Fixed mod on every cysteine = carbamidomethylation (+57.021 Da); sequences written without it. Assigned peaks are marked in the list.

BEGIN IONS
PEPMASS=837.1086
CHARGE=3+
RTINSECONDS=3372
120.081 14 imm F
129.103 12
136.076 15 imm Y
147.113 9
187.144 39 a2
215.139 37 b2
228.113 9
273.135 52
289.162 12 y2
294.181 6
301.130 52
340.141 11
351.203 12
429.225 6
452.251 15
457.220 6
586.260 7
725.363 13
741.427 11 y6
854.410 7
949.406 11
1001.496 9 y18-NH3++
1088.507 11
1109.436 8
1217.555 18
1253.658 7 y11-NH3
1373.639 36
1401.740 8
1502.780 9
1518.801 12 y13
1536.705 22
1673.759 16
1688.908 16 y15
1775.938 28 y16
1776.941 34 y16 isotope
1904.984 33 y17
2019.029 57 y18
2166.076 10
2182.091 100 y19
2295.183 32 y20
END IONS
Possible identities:
1) TLIYNESGITFSATNRPILENR	very likely
Precursor mass error: +2.7 ppm; Bonds covered: 9 of 21; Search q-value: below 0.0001; From protein: protein-glutamate O-methyltransferase (cheR, A0A0B7GS86); Measured neutral mass: 2508.304 Da
Further peaks fit a co-eluting peptide: HYGVESFECLTGFK (2+), giving y1 at 147.113 | y2 at 294.181 | b2 at 301.130 | y3 at 351.203 | y4 at 452.251 | b4 at 457.220 | b5 at 586.260 | y6 at 725.363 | y7 at 854.410 | b8 at 949.406 | y9 at 1088.507 | b9 at 1109.436 | y10 at 1217.555 | y12 at 1373.639 | y13 at 1536.705

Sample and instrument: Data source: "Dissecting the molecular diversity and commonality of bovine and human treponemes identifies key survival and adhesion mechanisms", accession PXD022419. Conditions of this sample: organism: Treponema phagedenis; material: cell pellet. The sample was digested using trypsin. Spectrometer: Q Exactive.